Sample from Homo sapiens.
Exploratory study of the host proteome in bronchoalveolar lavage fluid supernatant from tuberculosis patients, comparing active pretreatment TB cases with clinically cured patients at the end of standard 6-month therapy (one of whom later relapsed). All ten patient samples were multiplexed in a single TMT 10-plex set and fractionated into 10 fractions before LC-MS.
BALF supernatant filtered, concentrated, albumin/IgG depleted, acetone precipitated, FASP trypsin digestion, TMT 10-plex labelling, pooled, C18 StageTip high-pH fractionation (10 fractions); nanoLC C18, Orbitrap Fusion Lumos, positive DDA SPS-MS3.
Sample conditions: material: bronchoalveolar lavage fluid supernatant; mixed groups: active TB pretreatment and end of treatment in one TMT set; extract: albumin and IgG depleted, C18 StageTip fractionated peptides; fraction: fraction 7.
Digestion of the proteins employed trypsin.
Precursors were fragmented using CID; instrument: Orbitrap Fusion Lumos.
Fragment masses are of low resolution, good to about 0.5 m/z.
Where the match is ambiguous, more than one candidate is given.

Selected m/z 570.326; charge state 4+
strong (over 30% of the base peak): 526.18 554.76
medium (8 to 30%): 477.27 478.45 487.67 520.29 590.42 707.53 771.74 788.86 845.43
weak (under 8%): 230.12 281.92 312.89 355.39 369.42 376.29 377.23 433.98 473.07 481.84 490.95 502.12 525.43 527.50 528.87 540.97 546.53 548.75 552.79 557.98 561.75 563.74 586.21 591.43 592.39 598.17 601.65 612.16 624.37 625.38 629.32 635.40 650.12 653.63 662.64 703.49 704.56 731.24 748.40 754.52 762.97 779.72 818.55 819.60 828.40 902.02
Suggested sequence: [TMT6plex]-LQH[Oxidation]LENELTHDIITK[TMT6plex] (leaning)
Peak annotations: 312.89 is b(3) 2+, 369.42 is b(4) 2+, 376.29 is y(1), 377.23 is y(1) M+1, 477.27 is y(2), 478.45 is y(2) M+1, 487.67 is b(10) 3+, 526.18 is b(11) 3+, 590.42 is y(3), 591.43 is y(3) M+1, 624.37 is b(3), 625.38 is b(3) M+1, 703.49 is y(4), 704.56 is y(4) M+1, 771.74 is y(11) 2+, 788.86 is b(11) 2+, 818.55 is y(5), 845.43 is b(12) 2+